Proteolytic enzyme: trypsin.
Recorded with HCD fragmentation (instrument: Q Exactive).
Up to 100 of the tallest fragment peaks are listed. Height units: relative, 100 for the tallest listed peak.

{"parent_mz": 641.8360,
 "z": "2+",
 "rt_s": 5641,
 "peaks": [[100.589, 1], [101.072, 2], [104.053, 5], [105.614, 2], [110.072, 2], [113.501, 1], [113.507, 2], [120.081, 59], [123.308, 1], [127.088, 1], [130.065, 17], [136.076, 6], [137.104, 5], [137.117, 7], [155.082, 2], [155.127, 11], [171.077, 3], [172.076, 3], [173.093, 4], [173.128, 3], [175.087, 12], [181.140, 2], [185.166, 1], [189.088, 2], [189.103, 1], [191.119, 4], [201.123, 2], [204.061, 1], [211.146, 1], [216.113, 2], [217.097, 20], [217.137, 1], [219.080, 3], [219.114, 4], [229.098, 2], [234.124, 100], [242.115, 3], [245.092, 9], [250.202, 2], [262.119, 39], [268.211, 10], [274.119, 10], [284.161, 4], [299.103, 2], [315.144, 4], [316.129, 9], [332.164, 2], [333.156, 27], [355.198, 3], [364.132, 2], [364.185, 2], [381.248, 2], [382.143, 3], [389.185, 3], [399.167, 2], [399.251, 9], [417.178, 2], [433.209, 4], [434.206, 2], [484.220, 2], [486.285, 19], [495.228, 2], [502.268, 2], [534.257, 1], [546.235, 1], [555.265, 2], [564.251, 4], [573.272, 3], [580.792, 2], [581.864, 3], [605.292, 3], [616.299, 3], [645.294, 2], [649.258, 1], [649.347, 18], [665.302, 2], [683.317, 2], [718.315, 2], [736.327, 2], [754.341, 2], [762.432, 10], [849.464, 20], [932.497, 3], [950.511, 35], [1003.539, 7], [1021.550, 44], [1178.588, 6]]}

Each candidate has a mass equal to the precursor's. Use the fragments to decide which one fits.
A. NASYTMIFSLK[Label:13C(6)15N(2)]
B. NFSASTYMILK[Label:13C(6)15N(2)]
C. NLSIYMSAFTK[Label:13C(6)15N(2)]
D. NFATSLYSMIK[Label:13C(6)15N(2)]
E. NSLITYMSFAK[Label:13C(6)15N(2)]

Which one? D, NFATSLYSMIK[Label:13C(6)15N(2)]. Matched b and y ions: 2 for A, 4 for B, 1 for C, 12 for D and 1 for E.

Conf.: 99%
Ion assignments:
104.053: imm M
120.081: imm F
136.076: imm Y
137.117: y1-H2O
155.082: int. AT-H2O
155.127: y1
171.077: int. TS-H2O
173.093: int. AT
173.128: int. SL-CO
189.088: int. TS
191.119: int. FA-CO
201.123: int. SL
219.080: int. SM
219.114: int. FA
234.124: a2
245.092: b2-NH3
250.202: y2-H2O
262.119: b2
268.211: y2
315.144: b3-H2O
316.129: b3-NH3
332.164: int. SMI
333.156: b3
364.132: int. YSM-H2O
364.185: int. SLY
382.143: int. YSM
399.251: y3
417.178: b4-NH3
434.206: b4
486.285: y4
495.228: int. LYSM
502.268: y9-H2O++
649.347: y5
762.432: y6
849.464: y7
932.497: y8-H2O
950.511: y8
1003.539: y9-H2O
1021.550: y9